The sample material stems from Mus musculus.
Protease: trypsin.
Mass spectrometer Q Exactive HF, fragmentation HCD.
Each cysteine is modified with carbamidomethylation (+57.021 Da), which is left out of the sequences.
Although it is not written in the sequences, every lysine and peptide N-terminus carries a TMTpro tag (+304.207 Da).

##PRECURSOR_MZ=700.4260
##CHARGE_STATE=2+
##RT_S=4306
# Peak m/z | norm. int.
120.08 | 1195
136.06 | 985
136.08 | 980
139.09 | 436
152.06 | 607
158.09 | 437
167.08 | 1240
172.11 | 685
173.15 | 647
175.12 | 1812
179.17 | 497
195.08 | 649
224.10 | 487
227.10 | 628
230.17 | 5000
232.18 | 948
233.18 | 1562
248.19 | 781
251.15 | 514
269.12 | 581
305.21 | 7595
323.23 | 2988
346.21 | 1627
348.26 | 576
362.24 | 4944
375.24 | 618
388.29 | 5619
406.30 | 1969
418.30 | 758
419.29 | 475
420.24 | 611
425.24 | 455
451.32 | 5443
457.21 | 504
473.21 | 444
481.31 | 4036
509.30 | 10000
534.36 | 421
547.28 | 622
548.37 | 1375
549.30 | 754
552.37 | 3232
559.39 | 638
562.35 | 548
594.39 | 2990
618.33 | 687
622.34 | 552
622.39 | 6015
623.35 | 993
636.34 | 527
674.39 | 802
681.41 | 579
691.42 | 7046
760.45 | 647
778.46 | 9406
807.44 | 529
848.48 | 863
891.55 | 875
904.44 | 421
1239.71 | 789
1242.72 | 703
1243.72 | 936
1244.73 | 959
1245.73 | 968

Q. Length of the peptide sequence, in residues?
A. Number of residues: 7.

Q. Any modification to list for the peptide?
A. No, there is none to report.

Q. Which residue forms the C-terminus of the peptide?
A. It is lysine (K).

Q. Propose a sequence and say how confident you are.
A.
- GFLPETK - 99%

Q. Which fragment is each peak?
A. 120.08 = imm. F | 227.10 = internal PE | 305.21 = cleaved tag | 362.24 = b1 | 451.32 = y1 | 481.31 = a2 | 509.30 = b2 | 534.36 = y2-H2O | 552.37 = y2 | 594.39 = a3 | 622.39 = b3 | 681.41 = y3 | 691.42 = precursor-H2O^2 | 760.45 = y4-H2O | 778.46 = y4 | 848.48 = b5 | 891.55 = y5

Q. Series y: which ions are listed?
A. y1, y2, y3, y4 and y5.

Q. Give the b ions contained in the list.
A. b1, b2, b3 and b5.